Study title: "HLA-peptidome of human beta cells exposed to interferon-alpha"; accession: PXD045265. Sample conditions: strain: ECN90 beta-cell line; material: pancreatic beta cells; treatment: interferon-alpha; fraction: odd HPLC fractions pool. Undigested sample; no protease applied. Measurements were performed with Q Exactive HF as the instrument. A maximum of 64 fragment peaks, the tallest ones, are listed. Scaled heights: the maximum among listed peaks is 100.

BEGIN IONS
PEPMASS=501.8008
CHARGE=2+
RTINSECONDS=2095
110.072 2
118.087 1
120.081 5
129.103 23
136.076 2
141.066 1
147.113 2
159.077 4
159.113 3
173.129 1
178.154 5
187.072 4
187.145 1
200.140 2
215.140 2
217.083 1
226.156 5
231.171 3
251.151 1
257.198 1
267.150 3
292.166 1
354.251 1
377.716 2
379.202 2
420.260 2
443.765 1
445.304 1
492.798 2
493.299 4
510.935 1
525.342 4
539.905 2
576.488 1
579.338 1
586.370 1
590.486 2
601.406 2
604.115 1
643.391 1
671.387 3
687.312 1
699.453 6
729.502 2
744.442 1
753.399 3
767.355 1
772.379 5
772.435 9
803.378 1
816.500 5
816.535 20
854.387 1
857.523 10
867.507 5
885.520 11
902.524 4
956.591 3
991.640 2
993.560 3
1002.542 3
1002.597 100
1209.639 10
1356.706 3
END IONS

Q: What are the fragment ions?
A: y1 118.087, y2 231.171, y4 445.304, y5 601.406, y6 729.502, y7 816.535, b2 187.072, b6 671.387, b7 772.435, b8 885.520, b7-H2O++ 377.716, b8-H2O 867.507, a2 159.077, a6 643.391, a7 744.442, a8 857.523, parent-H2O++ 492.798, parent 1002.597

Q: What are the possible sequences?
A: GESKRITLV
Confidence in the match: 99%

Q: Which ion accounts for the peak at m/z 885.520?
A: The ion observed at m/z 885.520 is b8. It represents the first 8 residues (GESKRITL), charge 1+.

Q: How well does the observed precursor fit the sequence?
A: The calculated m/z comes out at 501.8007, for an error of +0.1 ppm.